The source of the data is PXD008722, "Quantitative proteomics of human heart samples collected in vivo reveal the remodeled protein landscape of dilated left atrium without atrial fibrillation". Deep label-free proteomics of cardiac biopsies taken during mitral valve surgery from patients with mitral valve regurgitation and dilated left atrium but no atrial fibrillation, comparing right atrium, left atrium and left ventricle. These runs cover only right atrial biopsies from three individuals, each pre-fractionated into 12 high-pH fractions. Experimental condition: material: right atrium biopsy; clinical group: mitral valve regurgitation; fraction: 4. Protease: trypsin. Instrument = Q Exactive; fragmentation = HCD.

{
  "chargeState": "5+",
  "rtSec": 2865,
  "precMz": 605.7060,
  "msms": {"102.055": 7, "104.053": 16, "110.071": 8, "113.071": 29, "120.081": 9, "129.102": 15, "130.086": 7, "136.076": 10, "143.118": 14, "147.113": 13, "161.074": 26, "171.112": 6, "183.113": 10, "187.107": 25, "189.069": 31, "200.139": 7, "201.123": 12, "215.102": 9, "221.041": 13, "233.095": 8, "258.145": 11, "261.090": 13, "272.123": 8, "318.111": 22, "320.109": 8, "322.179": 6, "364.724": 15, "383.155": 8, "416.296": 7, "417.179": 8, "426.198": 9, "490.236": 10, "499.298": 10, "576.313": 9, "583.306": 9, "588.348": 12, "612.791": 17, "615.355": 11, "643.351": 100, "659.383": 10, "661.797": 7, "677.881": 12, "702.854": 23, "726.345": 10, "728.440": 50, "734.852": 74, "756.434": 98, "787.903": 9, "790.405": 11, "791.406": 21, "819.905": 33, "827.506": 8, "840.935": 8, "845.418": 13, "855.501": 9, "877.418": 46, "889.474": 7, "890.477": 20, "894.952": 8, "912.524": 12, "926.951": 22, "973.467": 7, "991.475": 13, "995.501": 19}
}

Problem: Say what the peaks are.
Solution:
m/z 643.351: b7
m/z 756.434: b8
m/z 734.852: y12^2+
m/z 728.440: a8
m/z 877.418: y15^2+
m/z 819.905: y14^2+
m/z 189.069: internal-GM
m/z 161.074: internal-GM-28
m/z 187.107: internal-VS
m/z 702.854: y12-64^2+
m/z 926.951: y16^2+
m/z 318.111: internal-GME
m/z 612.791: y10^2+
m/z 104.053: immonium M
m/z 129.102: y1-18
m/z 143.118: internal-GI-28
m/z 261.090: internal-ME
m/z 991.475: y17^2+
m/z 147.113: y1
m/z 845.418: y15-64^2+
m/z 912.524: b10
m/z 615.355: a7
m/z 258.145: y2-17
m/z 490.236: y12^3+
m/z 499.298: b5
m/z 726.345: y12-17^2+
m/z 215.102: internal-VD
m/z 855.501: b9
m/z 120.081: b2-17^2+
m/z 787.903: y14-64^2+
m/z 417.179: internal-VGME
m/z 827.506: a9
m/z 894.952: y16-64^2+
m/z 233.095: internal-ME-28
m/z 272.123: internal-VDG
m/z 110.071: immonium H
m/z 130.086: y1-17
m/z 102.055: immonium E
m/z 973.467: y8
m/z 322.179: b7^2+
m/z 171.112: internal-GI

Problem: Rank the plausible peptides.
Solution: VRSGVSGIVGMEVDGLPFHNTHAEM[Oxidation]IQK
Match confidence: confident, 99%
Next best: none in contention

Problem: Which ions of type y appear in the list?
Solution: y1, y8, y10, y12, y14, y15, y16 and y17.

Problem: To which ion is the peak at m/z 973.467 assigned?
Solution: The annotation at m/z 973.467 is y8, which stands for the last 8 residues (THAEMIQK), charge 1+.

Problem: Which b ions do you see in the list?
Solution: b5, b7, b8, b9 and b10.